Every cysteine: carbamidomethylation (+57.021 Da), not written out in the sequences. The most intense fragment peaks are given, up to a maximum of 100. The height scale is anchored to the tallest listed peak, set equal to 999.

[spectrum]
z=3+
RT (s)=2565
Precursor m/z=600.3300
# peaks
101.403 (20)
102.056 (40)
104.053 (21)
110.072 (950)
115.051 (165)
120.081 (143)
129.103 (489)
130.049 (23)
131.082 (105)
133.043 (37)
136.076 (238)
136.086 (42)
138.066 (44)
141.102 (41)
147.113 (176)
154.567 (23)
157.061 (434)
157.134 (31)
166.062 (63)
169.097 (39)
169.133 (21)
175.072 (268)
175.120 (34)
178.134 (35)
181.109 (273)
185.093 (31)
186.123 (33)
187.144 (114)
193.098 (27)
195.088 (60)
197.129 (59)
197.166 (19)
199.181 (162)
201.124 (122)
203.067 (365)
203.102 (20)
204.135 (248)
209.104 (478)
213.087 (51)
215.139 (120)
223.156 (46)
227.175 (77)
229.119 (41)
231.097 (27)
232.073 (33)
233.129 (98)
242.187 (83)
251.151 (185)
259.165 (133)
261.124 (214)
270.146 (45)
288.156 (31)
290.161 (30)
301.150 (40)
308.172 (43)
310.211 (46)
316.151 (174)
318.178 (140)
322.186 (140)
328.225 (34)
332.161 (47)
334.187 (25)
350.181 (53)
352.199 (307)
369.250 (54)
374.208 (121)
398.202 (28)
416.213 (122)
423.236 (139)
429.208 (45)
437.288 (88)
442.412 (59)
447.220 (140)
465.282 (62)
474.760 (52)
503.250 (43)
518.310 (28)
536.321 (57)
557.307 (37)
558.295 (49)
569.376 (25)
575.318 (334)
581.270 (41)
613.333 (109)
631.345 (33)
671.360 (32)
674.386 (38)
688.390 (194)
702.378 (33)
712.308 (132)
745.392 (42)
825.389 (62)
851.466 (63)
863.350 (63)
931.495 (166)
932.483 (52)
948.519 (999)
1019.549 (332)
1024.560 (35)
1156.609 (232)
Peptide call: SDIITLHAPYIKENGK (prob. 0.99)
Error: +3.1 ppm; Matched intensity: 76%; Cleavages seen: 12 of 15; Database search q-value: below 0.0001; Source protein: 4-phosphoerythronate dehydrogenase (pdxB, A0A0B7GX89); Residues: 199-214; Measured neutral mass: 1797.968 Da; Order not shown by the fragments: S1-D2, I4-L6
Peaks accounted for:
- 147.113: y1 +K
- 204.135: y2 +G
- 318.178: y3 +N
- 447.220: y4 +E
- 575.318: y5 +K
- 288.156: y5++
- 688.390: y6 +I
- 1019.549: y9 +APY
- 1156.609: y10 +H
- 203.067: b2 +SD
- 316.151: b3 +I
- 851.466: b8
- 948.519: b9 +P
- 474.760: b9++
- 129.103: y1-H2O
- 186.123: y2-H2O
- 301.150: y3-NH3
- 429.208: y4-H2O
- 557.307: y5-H2O
- 558.295: y5-NH3
- 671.360: y6-NH3
- 931.495: y8-NH3
- 175.072: a2
- 141.102: int(AP-CO)
- 169.097: int(AP)
- 181.109: int(HA-CO)
- 187.144: int(IT-CO)
- 197.129: int(IT-H2O)
- 199.181: int(II-CO)
- 201.124: int(DI-CO)
- 209.104: int(HA)
- 215.139: int(IT)
- 223.156: int(LH-CO)
- 227.175: int(II)
- 229.119: int(DI)
- 233.129: int(PY-CO)
- 242.187: int(IK)
- 251.151: int(LH)
- 261.124: int(PY)
- 310.211: int(IIT-H2O)
- 322.186: int(LHA)
- 328.225: int(IIT)
- 332.161: int(APY)
- 334.187: int(TLH-H2O)
- 352.199: int(TLH)
- 374.208: int(PYI)
- 423.236: int(TLHA)
- 465.282: int(ITLH)
- 631.345: int(PYIKE)
- 745.392: int(PYIKEN)
- 102.056: imm(E)
- 110.072: imm(H)
- 136.076: imm(Y)
Probably mixed in: GHISEGMLLCAESPDGK/3 at m/z 600.95, with b2 195.088, b3 308.172, y4 416.213, y5 503.250, b6 581.270, b7 712.308, b8 825.389

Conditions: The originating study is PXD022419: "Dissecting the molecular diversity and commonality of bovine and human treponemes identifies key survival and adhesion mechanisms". Sample details: material: cell pellet. Proteins were digested with trypsin. Spectrometer: Q Exactive.